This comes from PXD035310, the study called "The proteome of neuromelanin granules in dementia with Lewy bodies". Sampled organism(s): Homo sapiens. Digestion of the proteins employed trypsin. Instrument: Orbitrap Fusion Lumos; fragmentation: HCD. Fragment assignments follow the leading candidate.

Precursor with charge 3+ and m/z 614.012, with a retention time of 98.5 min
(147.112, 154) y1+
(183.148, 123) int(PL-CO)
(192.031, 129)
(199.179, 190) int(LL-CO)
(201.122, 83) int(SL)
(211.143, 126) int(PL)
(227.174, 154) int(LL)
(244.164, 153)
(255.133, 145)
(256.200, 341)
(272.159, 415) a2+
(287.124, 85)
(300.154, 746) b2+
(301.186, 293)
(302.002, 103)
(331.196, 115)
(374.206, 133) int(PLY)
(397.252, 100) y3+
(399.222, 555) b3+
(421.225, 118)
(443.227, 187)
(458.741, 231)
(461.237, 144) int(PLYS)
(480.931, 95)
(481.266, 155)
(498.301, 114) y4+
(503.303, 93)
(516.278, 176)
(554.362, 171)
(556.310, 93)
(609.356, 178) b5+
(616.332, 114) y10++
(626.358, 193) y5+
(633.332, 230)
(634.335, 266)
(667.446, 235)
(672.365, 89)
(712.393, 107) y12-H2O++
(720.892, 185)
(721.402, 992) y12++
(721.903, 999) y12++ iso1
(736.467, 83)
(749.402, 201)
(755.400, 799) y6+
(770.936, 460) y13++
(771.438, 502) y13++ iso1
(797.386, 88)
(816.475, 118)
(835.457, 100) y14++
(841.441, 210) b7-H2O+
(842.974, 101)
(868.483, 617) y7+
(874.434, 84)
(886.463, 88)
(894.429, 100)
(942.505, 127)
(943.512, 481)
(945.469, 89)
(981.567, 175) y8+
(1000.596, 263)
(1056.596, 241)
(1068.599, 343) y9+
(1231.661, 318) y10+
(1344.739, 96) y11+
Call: (cam)-IEVPLYSLLEQTHLK
P(correct): 85%
Also possible: none in contention
PTMs: carbamidomethylation on the N-terminus
Monoisotopic mass: 1839.0142 Da
Share of listed intensity explained: 62%
Bonds covered: 13 of 14
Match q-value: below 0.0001
Species: Homo sapiens
Neutral mass: 1839.014 Da
Order taken from the database: H13-L14